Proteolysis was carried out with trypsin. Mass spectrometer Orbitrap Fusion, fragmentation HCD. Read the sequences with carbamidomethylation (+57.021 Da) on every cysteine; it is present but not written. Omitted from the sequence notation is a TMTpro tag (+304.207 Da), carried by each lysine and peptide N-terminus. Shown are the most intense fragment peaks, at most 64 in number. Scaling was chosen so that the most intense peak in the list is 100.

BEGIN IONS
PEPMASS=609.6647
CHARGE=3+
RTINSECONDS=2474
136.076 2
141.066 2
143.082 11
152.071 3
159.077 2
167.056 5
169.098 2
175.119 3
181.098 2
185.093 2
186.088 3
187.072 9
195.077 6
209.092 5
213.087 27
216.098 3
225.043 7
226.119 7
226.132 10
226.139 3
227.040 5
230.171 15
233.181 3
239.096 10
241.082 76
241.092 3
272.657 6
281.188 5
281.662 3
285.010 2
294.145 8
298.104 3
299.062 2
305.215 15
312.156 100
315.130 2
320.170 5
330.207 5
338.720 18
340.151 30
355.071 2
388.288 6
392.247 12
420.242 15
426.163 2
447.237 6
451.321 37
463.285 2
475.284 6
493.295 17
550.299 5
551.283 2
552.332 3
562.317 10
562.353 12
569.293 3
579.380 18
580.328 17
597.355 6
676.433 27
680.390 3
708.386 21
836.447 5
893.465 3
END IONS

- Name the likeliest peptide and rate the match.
  STSQQGEEPQK, probability 99%

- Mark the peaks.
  {"451.321": "y1", "579.380": "y2", "676.433": "y3", "338.720": "y3^2", "392.247": "b1", "493.295": "b2", "580.328": "b3", "708.386": "b4", "836.447": "b5", "893.465": "b6", "562.353": "y2-NH3", "330.207": "y3-NH3^2", "475.284": "b2-H2O", "562.317": "b3-H2O", "552.332": "a3", "680.390": "a4", "315.130": "int QGE", "305.215": "whole tag"}

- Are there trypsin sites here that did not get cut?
  No, none.

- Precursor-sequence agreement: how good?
  Taking 609.6628 as the calculated m/z, the error equals +3.0 ppm.

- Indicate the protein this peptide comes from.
  Synapsin-3 (Syn3, O70441), residues 517 to 527.